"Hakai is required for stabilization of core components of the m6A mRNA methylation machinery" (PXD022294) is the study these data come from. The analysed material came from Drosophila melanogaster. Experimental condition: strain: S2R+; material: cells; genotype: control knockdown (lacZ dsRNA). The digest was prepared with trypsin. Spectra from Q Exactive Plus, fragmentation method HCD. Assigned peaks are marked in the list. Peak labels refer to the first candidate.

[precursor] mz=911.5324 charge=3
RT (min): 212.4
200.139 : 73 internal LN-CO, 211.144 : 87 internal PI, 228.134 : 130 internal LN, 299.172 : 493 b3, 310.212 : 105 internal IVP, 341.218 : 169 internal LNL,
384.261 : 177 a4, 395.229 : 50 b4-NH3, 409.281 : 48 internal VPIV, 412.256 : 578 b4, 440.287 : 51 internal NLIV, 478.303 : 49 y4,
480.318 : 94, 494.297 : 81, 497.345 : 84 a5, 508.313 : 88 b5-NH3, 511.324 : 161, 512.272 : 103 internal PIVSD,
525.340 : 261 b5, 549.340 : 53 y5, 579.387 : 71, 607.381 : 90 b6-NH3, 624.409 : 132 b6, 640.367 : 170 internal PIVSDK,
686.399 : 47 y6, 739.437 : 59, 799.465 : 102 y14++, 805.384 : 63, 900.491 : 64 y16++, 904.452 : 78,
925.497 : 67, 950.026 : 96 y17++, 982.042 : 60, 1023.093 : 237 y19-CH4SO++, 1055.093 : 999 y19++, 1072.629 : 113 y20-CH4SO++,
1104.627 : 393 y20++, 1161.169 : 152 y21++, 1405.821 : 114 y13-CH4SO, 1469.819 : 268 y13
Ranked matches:
1. ALNLIVPIVSDKPAIM[Oxidation]LELHAAFLK (90%)
Mods: oxidation on M16
Monoisotopic mass: 2731.5710 Da
Precursor error: +1.6 ppm
Intensity explained: 88%
Bonds covered: 11 of 24
Protein: Protein purity of essence (poe, Q9VLT5)
Organism: Drosophila melanogaster
Observed mass: 2731.575 Da
Order not fixed by the main ion series: A1-N3, P7-I8, S10-D11, P13-L19, A22-K25